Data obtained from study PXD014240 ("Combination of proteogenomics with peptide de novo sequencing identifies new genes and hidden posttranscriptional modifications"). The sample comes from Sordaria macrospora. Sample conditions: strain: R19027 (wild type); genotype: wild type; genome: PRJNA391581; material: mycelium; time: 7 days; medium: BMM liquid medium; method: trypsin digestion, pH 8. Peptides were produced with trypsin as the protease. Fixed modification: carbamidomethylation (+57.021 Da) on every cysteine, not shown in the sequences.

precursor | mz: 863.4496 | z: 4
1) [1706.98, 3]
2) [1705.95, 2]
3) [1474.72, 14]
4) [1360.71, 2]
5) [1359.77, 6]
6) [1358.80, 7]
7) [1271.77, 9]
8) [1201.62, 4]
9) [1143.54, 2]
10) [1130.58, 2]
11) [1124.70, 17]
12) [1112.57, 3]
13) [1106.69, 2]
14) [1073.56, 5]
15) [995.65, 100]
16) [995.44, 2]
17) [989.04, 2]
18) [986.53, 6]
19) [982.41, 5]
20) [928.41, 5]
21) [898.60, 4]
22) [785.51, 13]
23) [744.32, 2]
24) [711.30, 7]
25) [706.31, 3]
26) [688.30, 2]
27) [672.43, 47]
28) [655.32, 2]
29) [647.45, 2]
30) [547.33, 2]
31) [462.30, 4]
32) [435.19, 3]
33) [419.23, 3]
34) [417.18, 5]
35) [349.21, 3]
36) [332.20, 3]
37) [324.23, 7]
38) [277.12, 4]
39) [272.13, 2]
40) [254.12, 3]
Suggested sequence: FALSKPSPSASGASADPSSPSYSFEPILPLLTTK (prob. 99%)
Calculated mass: 3449.7606 Da
Error: +2.5 ppm
Intensity explained: 88%
Bonds covered: 19 of 33
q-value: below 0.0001
Protein: Thymidylate synthase (SMACR_05698, A0A8S8ZU25)
Fragment matches: 995.65 = y9, 672.43 = y6, 1124.70 = y10, 1474.72 = b16, 785.51 = y7, 1271.77 = y11, 324.23 = PIL internal, 1358.80 = y12, 711.30 = PSYSFE internal, 986.53 = b10, 1073.56 = b11, 898.60 = y8, 1201.62 = b13, 462.30 = y4, 277.12 = FE internal, 419.23 = b4, 349.21 = y3, 254.12 = SPS-H2O internal, 435.19 = SPSY internal, 332.20 = b3, 1112.57 = b12-H2O, 1705.95 = y15, 1130.58 = b12, 647.45 = PILPLL internal, 1360.71 = y27^2, 272.13 = SPS internal, 547.33 = b5, 989.04 = y18^2, 1106.69 = y10-H2O